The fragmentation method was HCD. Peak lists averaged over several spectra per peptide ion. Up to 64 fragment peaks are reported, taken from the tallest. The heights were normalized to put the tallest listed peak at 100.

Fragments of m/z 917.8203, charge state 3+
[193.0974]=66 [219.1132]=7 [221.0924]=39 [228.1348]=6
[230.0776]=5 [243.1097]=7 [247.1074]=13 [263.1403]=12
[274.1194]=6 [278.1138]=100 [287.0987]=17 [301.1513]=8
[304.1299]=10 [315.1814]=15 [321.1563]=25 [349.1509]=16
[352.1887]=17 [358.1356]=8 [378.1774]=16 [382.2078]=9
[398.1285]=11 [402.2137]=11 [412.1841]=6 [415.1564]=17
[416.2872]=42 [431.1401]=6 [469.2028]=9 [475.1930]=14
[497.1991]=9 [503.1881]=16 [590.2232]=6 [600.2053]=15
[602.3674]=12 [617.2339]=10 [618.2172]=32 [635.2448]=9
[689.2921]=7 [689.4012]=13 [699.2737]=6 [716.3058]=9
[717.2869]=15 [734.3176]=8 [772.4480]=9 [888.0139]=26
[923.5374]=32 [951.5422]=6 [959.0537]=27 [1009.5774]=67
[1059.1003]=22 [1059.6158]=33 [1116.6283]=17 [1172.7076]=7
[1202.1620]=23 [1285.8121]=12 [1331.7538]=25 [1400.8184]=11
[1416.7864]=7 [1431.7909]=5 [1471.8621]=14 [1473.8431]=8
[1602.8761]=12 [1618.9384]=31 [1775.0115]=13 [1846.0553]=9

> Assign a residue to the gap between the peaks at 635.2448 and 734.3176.
Here the gap is 99.0728, a match for valine (V) with its residue mass of 99.0684.

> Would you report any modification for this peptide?
No modification to report.

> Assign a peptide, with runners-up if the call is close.
GYGAGNDVTAAGVFADLLRTLSWKLGV
Confidence: 0.99
Lower-ranked matches: n/a

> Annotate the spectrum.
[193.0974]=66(a2) [219.1132]=7(int FA) [221.0924]=39(b2) [228.1348]=6(int AGV)
[230.0776]=5(int ND) [243.1097]=7(int AGN) [247.1074]=13(none) [263.1403]=12(none)
[274.1194]=6(int SW) [278.1138]=100(b3) [287.0987]=17(int GND) [301.1513]=8(int TAAG)
[304.1299]=10(none) [315.1814]=15(int WK) [321.1563]=25(a4) [349.1509]=16(b4)
[352.1887]=17(none) [358.1356]=8(int AGND) [378.1774]=16(none) [382.2078]=9(none)
[398.1285]=11(none) [402.2137]=11(int SWK) [412.1841]=6(none) [415.1564]=17(none)
[416.2872]=42(y4) [431.1401]=6(none) [469.2028]=9(none) [475.1930]=14(none)
[497.1991]=9(none) [503.1881]=16(b6-NH3) [590.2232]=6(none) [600.2053]=15(none)
[602.3674]=12(y5) [617.2339]=10(b7-H2O) [618.2172]=32(b7-NH3) [635.2448]=9(b7)
[689.2921]=7(none) [689.4012]=13(y6) [699.2737]=6(none) [716.3058]=9(b8-H2O)
[717.2869]=15(b8-NH3) [734.3176]=8(b8) [772.4480]=9(none) [888.0139]=26(y16++)
[923.5374]=32(y17++) [951.5422]=6(none) [959.0537]=27(y18++) [1009.5774]=67(y19++)
[1059.1003]=22(y20++) [1059.6158]=33(y9) [1116.6283]=17(y21++) [1172.7076]=7(y10)
[1202.1620]=23(y23++) [1285.8121]=12(y11) [1331.7538]=25(none) [1400.8184]=11(y12)
[1416.7864]=7(none) [1431.7909]=5(none) [1471.8621]=14(y13) [1473.8431]=8(none)
[1602.8761]=12(none) [1618.9384]=31(y14) [1775.0115]=13(y16) [1846.0553]=9(y17)

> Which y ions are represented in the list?
y4, y5, y6, y9, y10, y11, y12, y13, y14, y16, y17, y18, y19, y20, y21 and y23.

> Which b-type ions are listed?
b2, b3, b4, b7 and b8.